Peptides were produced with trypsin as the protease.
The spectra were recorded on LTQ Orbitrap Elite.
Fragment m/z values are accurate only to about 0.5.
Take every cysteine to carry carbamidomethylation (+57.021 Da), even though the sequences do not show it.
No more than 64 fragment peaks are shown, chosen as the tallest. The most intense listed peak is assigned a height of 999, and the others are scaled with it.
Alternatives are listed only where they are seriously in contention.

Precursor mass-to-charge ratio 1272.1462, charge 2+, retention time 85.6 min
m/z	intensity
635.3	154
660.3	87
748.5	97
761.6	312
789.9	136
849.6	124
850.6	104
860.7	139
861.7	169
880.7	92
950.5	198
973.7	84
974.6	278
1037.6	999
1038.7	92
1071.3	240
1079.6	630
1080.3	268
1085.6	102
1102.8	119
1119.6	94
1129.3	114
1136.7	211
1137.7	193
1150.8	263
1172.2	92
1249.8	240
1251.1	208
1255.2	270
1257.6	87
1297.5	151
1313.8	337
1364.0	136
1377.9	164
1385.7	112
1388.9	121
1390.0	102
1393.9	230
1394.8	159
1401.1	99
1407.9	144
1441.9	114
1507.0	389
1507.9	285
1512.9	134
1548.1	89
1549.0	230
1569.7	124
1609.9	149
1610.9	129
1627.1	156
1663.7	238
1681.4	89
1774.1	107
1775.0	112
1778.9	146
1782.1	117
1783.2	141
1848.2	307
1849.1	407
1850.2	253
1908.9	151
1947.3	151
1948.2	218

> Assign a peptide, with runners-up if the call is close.
AVELIDEFNAQYISTTLNAFQR (confidence 99%)

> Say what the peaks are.
y9 (1037.6), b13 (1507.0), y11 (1313.8), b13 iso1 (1507.9), y10 (1150.8), b12 (1393.9), y8 (950.5), b12 iso1 (1394.8), y14 (1627.1), y5 (635.3), y14-NH3 (1609.9), y13 (1512.9), y14-NH3 iso1 (1610.9), y7 (849.6), b10 (1102.8), y12 (1441.9), y15 iso1 (1775.0), y15 (1774.1), b10-NH3 (1085.6), y6 (748.5), y9 iso1 (1038.7)

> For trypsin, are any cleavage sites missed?
No, none.

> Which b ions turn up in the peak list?
b10, b12 and b13.

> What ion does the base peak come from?
m/z 1037.6: y9, the last 9 residues (STTLNAFQR), charge 1+.